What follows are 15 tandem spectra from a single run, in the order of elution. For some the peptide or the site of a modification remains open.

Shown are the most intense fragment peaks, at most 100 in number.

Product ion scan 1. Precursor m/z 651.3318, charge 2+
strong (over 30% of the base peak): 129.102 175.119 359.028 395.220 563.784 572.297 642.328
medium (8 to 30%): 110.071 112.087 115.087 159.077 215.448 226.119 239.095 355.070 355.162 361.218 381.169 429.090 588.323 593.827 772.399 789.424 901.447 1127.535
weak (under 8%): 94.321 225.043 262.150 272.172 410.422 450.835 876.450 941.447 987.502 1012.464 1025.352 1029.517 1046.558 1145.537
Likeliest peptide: ASPQEGTNRVSR, 0.90
Backbone bonds with an ion: 5 of 11; Organism: Mus musculus
Fragment assignments: Imm-R-17 = 112.087, b2 = 159.077, y1 = 175.119, int(PQ) = 226.119, y2 = 262.150, int(PQE) = 355.162, y3 = 361.218, y7^2+ = 395.220, y10-17^2+ = 563.784, y10^2+ = 572.297, p-18^2+ = 642.328, y7-17 = 772.399, y7 = 789.424, y8-17 = 901.447, b9 = 941.447, y9-17 = 1029.517, b11 = 1127.535

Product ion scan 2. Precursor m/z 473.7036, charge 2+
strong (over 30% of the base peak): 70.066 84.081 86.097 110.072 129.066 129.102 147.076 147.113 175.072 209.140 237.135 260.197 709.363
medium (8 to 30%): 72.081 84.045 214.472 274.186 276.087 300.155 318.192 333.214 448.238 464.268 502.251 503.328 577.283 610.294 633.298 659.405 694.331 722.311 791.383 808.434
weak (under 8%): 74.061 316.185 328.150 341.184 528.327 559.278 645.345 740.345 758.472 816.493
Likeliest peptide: no reliable match

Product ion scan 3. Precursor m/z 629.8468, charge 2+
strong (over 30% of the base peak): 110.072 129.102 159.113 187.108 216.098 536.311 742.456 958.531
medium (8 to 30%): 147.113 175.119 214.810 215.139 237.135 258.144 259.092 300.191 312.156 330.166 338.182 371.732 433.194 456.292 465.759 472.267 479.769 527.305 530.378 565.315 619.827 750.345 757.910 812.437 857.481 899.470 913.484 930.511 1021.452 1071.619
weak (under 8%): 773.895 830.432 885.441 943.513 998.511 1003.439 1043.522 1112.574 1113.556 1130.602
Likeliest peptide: no reliable match
A peptide near this m/z would explain some peaks: SHHAPMSPGSSGGGGQPLAR, 3+, precursor 629.97. Ions: y1 = 175.119, b4 = 433.194, y4 = 456.292, y9 = 812.437, y10 = 899.470, y12 = 1043.522

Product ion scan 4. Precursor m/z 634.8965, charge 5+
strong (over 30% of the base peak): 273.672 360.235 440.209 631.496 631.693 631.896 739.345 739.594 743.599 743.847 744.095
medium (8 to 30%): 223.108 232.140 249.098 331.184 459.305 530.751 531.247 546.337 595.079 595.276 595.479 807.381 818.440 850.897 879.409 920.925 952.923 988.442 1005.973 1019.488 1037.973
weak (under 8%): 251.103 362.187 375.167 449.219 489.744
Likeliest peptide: none found

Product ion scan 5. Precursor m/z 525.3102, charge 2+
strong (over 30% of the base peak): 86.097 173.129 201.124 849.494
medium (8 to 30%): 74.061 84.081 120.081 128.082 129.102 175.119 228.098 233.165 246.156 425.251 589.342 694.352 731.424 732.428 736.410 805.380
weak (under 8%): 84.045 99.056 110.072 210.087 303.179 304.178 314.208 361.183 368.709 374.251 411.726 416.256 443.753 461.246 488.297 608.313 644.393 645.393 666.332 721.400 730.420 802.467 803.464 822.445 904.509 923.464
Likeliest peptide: TVLFTNARK, 0.80
Fragment assignments: a1 = 74.061, Imm-K-17 = 84.081, Imm-L/I = 86.097, Imm-F = 120.081, y1-18 = 129.102, a2 = 173.129, b2 = 201.124, b3 = 314.208, y6^2+ = 368.709, y3 = 374.251, y7^2+ = 425.251, y4 = 488.297, y5 = 589.342, y6 = 736.410, y7 = 849.494

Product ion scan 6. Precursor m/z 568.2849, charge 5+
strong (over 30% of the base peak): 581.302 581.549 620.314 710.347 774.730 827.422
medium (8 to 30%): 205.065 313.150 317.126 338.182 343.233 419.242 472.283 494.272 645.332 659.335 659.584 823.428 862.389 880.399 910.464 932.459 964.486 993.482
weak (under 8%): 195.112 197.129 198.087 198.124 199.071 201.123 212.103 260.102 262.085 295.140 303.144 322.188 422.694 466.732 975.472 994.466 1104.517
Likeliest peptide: no confident match

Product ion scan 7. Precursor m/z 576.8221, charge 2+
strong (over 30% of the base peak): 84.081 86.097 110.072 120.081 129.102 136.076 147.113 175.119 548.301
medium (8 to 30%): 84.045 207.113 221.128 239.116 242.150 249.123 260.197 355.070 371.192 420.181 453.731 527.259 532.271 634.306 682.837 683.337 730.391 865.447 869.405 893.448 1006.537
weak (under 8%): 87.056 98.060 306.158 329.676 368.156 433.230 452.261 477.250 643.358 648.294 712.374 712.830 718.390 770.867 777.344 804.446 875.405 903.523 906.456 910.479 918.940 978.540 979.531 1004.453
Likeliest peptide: no confident match

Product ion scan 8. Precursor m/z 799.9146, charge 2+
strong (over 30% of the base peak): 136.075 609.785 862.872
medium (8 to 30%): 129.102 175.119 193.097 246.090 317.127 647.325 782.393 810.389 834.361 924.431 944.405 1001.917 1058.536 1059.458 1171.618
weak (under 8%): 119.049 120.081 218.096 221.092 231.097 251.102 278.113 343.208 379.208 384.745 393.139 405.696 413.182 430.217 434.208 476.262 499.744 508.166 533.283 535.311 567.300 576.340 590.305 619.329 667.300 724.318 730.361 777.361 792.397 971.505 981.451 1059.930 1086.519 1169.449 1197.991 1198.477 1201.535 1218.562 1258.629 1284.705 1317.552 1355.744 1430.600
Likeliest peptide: no reliable match

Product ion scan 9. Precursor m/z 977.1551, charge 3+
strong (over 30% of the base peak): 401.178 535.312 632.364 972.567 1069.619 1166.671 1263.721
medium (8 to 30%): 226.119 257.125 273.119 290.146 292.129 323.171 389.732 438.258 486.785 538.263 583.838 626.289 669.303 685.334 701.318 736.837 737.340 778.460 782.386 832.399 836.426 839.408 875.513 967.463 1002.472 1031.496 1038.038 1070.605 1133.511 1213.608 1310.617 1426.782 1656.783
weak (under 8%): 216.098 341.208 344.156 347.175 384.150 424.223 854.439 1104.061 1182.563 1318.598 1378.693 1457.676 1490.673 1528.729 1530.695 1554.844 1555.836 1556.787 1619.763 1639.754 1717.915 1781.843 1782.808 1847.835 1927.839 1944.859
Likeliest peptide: no reliable match

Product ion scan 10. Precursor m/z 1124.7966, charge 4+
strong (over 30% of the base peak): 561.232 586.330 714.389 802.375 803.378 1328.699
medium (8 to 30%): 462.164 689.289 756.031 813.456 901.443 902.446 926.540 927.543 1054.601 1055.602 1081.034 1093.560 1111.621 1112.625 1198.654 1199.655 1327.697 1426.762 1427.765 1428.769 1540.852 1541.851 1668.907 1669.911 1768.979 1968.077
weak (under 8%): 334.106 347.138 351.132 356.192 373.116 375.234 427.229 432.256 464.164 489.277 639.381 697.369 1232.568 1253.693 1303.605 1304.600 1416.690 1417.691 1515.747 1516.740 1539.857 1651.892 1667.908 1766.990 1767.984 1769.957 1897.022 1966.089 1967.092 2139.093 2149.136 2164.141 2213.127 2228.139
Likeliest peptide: unidentified

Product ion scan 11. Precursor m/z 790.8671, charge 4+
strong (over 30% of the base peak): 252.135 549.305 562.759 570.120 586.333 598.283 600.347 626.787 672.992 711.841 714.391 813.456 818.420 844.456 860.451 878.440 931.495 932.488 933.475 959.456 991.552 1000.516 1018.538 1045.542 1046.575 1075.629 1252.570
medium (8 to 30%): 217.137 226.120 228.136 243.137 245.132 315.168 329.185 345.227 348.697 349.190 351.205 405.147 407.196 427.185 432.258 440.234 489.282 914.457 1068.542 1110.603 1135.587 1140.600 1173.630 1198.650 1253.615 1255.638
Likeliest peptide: none found

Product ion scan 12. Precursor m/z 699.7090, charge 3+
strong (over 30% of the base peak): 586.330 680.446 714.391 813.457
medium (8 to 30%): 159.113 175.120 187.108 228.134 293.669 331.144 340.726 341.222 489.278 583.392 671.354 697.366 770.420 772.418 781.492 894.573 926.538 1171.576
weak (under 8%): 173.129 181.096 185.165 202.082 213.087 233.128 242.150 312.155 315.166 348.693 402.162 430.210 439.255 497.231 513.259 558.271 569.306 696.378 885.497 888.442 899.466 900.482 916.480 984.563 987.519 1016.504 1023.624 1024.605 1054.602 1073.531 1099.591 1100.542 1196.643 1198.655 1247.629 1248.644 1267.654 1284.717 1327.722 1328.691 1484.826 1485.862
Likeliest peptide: no peptide assigned

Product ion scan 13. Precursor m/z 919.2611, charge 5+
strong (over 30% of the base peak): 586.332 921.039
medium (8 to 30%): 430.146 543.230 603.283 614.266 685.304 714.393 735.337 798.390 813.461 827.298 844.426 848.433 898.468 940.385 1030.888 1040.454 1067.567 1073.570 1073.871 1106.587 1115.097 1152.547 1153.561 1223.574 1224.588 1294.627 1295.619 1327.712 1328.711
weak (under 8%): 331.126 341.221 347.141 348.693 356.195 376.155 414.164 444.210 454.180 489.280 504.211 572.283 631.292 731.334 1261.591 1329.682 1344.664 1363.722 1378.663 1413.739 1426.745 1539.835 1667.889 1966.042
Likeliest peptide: unknown

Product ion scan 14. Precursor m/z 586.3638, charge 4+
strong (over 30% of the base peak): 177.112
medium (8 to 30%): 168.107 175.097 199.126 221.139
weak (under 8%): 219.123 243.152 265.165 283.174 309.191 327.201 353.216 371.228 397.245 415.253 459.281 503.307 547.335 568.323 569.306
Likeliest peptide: none found

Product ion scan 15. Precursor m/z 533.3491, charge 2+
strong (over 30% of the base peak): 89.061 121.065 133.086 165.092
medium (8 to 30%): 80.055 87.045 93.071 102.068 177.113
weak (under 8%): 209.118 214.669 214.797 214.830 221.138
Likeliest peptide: no peptide assigned

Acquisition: Taxon: Mus musculus. Conditions of this sample: material: nuclear extract; extract: GFP-trap immunoprecipitate. Digest: trypsin. Fragmentation by HCD; spectra measured on Q Exactive HF-X.